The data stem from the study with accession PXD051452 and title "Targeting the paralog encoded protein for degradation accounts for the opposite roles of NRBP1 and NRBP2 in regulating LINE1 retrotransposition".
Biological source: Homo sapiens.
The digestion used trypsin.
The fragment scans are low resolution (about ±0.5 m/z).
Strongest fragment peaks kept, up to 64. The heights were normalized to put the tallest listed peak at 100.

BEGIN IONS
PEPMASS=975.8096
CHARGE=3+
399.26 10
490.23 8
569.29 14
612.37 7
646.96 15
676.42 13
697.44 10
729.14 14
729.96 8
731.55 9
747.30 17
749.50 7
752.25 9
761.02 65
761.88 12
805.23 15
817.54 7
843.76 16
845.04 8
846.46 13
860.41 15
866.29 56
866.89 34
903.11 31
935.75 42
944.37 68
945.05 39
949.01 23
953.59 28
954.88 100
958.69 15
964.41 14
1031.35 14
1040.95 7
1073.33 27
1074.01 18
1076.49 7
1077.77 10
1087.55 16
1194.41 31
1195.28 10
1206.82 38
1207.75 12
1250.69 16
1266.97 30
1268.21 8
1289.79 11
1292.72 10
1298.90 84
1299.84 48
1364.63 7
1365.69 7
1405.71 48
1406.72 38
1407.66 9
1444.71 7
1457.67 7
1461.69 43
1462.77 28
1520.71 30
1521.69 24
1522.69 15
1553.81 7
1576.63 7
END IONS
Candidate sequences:
1. SNQPSPAVHSSTVIPTGAYGQVAHSM[Oxidation]ASK, probability 90%
Modifications: oxidation on M26 | Elemental formula: C124H197N37O43S | Theoretical neutral mass: 2924.4087 Da | Error: -0.6 ppm | Intensity explained: 39% | Bonds covered: 9 of 28 | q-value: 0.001 | Protein's organism: Homo sapiens
Matched peaks: 676.42 = y6; 747.30 = y7; 846.46 = y8; 1031.35 = y10; 1520.71 = y15; 761.02 = y15^2; 817.54 = y16^2; 1073.33 = y21^2; 1206.82 = y24^2; 1298.90 = y26^2; 1292.72 = b13; 646.96 = b13^2; 1405.71 = b14; 1040.95 = b21^2; 1289.79 = y26-H2O^2; 399.26 = a4; 866.29 = b18^2 or y26^3; 1194.41 = y11 or b24^2; 1406.72 = b14 iso1; 1521.69 = y15 iso1